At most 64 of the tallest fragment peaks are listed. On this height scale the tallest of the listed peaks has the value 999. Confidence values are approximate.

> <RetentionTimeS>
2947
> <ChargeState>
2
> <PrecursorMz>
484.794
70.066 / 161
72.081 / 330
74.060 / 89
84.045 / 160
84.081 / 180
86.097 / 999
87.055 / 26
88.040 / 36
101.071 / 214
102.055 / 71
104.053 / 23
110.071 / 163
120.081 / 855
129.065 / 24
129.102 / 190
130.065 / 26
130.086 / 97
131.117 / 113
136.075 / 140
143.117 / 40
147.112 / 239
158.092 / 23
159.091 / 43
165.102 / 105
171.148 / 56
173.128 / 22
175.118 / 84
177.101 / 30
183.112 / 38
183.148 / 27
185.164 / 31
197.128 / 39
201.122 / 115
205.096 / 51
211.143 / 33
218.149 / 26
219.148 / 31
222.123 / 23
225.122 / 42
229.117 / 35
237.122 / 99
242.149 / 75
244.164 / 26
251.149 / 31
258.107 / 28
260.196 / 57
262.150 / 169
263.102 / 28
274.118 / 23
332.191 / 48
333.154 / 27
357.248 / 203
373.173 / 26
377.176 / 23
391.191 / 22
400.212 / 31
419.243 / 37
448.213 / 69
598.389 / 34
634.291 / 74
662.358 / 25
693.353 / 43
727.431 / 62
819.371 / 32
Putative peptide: IQEAGIPLK
Match probability: 99%
Mods: none | Chemical formula: C44H77N11O13 | Share of listed intensity explained: 45% | Cleavages seen: 5 of 8 | Taxon: Sparus aurata | Measured neutral mass: 967.573 Da | Order not fixed by the main ion series: I1-Q2, A4-I6
What each peak is: [(70.07, "Imm-P"), (84.05, "Imm-E-H2O"), (84.08, "Imm-K-NH3"), (86.10, "Imm-L/I"), (101.07, "Imm-Q"), (102.06, "Imm-E"), (129.10, "y1-H2O+"), (130.09, "y1-NH3+"), (147.11, "y1+"), (225.12, "b2-NH3+"), (242.15, "b2+"), (258.11, "int. EAG"), (260.20, "y2+"), (357.25, "y3+"), (419.24, "y8-H2O++"), (598.39, "y6+"), (727.43, "y7+")]
Probably co-isolated: FGQWADSR [z=2] - y1+ 175.12, b2+ 205.10, y2+ 262.15, b3+ 333.15, y3+ 377.18, y4+ 448.21, y5+ 634.29, y7+ 819.37

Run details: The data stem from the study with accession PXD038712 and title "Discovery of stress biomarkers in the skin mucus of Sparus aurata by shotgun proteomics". Sample from Sparus aurata. Experimental condition: material: skin mucus; treatment: repeated net-handling. Protease used: trypsin. Analysis was carried out on Q Exactive.